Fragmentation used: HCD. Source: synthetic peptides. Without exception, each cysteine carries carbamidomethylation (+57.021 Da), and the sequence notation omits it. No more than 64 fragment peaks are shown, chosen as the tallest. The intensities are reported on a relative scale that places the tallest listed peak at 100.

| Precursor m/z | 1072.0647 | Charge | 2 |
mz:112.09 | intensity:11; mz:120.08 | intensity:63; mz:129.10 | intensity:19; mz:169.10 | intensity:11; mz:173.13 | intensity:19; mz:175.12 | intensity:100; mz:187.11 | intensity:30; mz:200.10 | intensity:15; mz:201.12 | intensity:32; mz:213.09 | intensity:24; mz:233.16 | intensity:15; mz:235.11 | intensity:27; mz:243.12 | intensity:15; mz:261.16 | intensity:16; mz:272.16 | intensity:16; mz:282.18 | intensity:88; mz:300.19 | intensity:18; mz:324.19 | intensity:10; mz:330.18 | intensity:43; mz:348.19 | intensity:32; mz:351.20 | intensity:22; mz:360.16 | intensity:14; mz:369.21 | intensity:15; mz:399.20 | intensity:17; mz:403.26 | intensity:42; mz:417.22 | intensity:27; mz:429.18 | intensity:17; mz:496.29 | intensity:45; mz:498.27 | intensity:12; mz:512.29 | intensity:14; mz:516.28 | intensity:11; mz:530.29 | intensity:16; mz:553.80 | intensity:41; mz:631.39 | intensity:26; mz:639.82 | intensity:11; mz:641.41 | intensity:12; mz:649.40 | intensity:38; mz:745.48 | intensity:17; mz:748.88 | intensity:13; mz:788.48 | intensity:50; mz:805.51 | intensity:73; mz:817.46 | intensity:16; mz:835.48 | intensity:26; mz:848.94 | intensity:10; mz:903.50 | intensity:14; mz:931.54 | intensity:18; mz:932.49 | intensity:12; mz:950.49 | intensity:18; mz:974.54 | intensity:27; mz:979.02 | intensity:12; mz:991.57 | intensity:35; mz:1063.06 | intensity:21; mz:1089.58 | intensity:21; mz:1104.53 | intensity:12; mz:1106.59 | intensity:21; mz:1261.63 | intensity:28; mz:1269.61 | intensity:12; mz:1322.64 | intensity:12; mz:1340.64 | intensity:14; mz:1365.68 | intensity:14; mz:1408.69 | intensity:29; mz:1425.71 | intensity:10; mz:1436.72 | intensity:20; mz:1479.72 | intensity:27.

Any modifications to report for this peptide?
No reportable modification.

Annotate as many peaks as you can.
175.12 [y1], 805.51 [y6], 991.57 [y8], 1106.59 [y9], 553.80 [y9++], 639.82 [y11++], 1425.71 [y12], 748.88 [y13++], 848.94 [y15++], 979.02 [y17++], 187.11 [b2], 300.19 [b3], 641.41 [y5-NH3], 788.48 [y6-NH3], 903.50 [y7-NH3], 974.54 [y8-NH3], 1089.58 [y9-NH3], 1261.63 [y11-NH3], 1408.69 [y12-NH3], 1479.72 [y13-NH3], 169.10 [b2-H2O], 282.18 [b3-H2O], 516.28 [b5-H2O], 1063.06 [parent-H2O++], 173.13 [int SL-CO], 201.12 [int SL], 233.16 [int LF-CO], 235.11 [int FS], 261.16 [int LF], 272.16 [int SLA], 330.18 [int SLF-H2O], 348.19 [int SLF], 112.09 [imm(R-NH3)], 120.08 [imm(F)]

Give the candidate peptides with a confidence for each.
  VSLFSLAFGDDADFTLLRR, 0.99

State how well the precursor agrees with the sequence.
The deviation from the calculated m/z of 1072.0628 is +1.8 ppm.